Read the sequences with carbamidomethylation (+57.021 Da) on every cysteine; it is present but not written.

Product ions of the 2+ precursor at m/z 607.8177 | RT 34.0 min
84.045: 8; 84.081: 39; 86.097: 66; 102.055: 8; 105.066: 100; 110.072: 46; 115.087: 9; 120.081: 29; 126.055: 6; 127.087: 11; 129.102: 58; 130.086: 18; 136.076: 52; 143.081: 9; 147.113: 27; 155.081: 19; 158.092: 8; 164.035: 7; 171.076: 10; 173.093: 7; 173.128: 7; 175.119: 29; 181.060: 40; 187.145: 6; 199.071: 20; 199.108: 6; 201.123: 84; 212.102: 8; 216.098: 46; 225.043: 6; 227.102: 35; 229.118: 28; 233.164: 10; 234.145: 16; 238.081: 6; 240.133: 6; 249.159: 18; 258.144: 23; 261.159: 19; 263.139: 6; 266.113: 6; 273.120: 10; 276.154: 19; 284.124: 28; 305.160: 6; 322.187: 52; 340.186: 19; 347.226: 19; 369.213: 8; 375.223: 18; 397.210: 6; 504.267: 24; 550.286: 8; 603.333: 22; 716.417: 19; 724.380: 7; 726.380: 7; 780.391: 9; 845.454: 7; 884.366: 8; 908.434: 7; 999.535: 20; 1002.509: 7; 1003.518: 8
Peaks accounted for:
mz,ion
147.113,y1 +K
276.154,y2 +E
375.223,y3 +V
504.267,y4 +E
603.333,y5 +V
716.417,y6 +I
845.454,y7 +E
999.535,y9 +GP
216.098,b2 +SQ
273.120,b3 +G
129.102,y1-H2O
130.086,y1-NH3
258.144,y2-H2O
199.071,b2-NH3
266.113,internal GPE-H2O
284.124,internal GPE
340.186,internal PEI
397.210,internal GPEI
84.045,immonium E-H2O
84.081,immonium K-NH3
86.097,immonium L/I
102.055,immonium E
Plausible peptides:
1. SQGPEIVEVEK (high, 99%)
Modified residues: none; Monoisotopic mass: 1213.6190 Da; Mass error: +1.5 ppm; Species: Homo sapiens; Measured neutral mass: 1213.621 Da; Residues whose order the peaks leave open: S1-Q2

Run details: Sample from Homo sapiens. The sample: material: skin, inner arm (sun-protected); extract: cellular fraction (NaCl/CHAPS). For digestion, trypsin was used. Instrument of acquisition: LTQ Orbitrap Velos.